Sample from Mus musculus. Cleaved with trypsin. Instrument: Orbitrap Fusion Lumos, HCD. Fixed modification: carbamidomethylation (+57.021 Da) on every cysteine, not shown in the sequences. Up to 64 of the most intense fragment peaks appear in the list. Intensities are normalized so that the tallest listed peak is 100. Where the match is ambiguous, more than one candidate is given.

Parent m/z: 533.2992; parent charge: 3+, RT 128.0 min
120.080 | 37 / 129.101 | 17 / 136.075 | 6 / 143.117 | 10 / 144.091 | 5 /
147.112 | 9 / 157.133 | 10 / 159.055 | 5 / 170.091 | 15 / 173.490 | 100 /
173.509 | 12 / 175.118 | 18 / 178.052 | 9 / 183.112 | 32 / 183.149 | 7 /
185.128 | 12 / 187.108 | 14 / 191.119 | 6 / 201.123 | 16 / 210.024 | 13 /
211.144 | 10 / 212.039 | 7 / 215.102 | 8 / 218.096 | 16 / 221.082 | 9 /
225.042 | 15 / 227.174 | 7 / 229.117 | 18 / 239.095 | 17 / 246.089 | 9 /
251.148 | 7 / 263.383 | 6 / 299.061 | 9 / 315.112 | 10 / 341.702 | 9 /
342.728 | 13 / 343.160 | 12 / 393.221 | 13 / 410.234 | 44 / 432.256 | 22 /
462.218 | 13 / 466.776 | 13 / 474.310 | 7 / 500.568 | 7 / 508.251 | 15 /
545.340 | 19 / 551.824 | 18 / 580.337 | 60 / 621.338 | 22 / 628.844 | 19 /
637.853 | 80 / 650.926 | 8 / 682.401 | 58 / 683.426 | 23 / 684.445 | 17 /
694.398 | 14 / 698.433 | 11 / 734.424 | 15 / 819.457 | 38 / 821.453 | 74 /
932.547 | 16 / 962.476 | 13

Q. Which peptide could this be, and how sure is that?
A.
- [Gln->pyro-Glu]-QVLDGGIIHHISGLR	near certain, 99%

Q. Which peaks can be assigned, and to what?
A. 637.853 -> y12(2+), 580.337 -> y11(2+), 682.401 -> y6, 410.234 -> y7(2+), 819.457 -> y7, 183.112 -> a2, 432.256 -> y4, 545.340 -> y5, 628.844 -> y12-H2O(2+), 175.118 -> y1, 551.824 -> y10(2+), 932.547 -> y8, 694.398 -> y13(2+), 466.776 -> y8(2+), 343.160 -> internal LDGG, 341.702 -> y6(2+)